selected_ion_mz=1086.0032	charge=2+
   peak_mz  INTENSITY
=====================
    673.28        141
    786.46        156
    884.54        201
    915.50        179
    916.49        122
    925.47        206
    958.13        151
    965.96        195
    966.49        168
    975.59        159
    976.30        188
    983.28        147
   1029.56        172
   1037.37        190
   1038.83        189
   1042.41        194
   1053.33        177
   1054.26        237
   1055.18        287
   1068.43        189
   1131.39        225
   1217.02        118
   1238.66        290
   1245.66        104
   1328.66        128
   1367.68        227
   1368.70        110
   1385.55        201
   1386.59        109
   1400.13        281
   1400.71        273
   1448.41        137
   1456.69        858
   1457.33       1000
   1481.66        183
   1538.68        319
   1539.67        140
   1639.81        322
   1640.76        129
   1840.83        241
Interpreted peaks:
673.28 b6-NH3
786.46 y7
884.54 y15 2+
915.50 y8
965.96 y16 2+
1238.66 y10
1367.68 y11
1368.70 y11 M+1
1385.55 b11
1386.59 b11 M+1
1481.66 y12
1538.68 y13
1539.67 y13 M+1
1639.81 y14
1640.76 y14 M+1
1840.83 b15
Potential peptides:
* (-17.03)-QEYKTGNEC(+57.02)YELLNDLAK (0.99)
Modifications: cyclisation to pyroglutamate on the N-terminus and carbamidomethylation on C9 | Monoisotopic mass: 2169.9889 Da | Mass error: +1.4 ppm | Precursor neutral mass: 2169.992 Da

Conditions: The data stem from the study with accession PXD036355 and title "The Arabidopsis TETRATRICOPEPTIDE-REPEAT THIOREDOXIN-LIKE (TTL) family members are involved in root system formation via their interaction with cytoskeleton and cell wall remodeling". The sample comes from Arabidopsis thaliana. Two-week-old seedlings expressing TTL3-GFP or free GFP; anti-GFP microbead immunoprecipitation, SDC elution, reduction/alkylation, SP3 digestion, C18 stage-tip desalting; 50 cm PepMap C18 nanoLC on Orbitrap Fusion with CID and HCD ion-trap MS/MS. Protein digestion was performed with trypsin. The instrument used was Orbitrap Fusion. The fragment scans are low resolution (about ±0.5 m/z).